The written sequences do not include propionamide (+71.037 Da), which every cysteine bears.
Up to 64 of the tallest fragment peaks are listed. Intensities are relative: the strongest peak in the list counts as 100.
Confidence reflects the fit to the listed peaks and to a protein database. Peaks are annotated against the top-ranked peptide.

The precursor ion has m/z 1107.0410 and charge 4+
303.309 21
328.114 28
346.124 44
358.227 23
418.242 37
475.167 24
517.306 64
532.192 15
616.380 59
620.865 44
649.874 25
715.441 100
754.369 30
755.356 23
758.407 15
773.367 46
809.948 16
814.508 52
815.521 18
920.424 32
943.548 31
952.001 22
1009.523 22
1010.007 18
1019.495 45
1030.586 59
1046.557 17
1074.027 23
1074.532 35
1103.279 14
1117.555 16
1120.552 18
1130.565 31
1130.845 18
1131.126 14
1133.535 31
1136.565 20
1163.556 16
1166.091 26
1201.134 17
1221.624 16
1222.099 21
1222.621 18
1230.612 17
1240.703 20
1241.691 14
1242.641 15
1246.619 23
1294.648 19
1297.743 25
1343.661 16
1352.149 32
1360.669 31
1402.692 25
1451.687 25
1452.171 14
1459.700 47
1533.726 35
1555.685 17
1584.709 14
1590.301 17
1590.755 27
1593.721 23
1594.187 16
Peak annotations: b3-H2O at 328.11 | b3 at 346.12 | y6^2 at 358.23 | y3 at 418.24 | b4 at 475.17 | y4 at 517.31 | b5 at 532.19 | y5 at 616.38 | y11^2 at 620.87 | y6 at 715.44 | b14^2 at 754.37 | b7-H2O at 755.36 | b7 at 773.37 | y15^2 at 809.95 | y7 at 814.51 | b8 at 920.42 | y8 at 943.55 | y17^2 at 952.00 | y18^2 at 1009.52 | b9 at 1019.50 | y9 at 1030.59 | y19^2 at 1074.03 | y19^2+i at 1074.53 | y20^2 at 1130.57 | b11 at 1133.54 | y21^2 at 1166.09 | y22-NH3^2 at 1221.62 | y11 at 1240.70 | b12 at 1246.62 | y23^2 at 1294.65 | y12 at 1297.74 | b13-NH3 at 1343.66 | y24^2 at 1352.15 | b13 at 1360.67 | y25^2 at 1402.69 | y26^2 at 1459.70 | b28-H2O^2 at 1555.69 | b29-NH3^2 at 1584.71
Top candidate: (+42.01)-SSEEGKLFVGGLNFNTDEQALEDHFSSFGPISEVVVVKDR - 99%
Chemical formula: C196H298N50O67
Matched intensity: 72%
Protein match: RNA-binding protein 3 (Rbm3, O89086)
Species: Mus musculus
Stretches of unproven order: S1-E3, K6-L7, E18-Q19, H24-F25, S26-F28, P30-I31, K38-R40

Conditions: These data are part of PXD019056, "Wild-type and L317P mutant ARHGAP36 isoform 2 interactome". Sample from Mus musculus. Experimental condition: strain: NIH-3T3; material: fibroblast cells; treatment: retroviral transduction of ARHGAP36-LAP; time: 24 hours after transduction; medium: DMEM with 10% calf serum; extract: LAP tandem affinity purification (anti-GFP and S-protein beads), on-bead digest. The protein sample was treated with trypsin for digestion.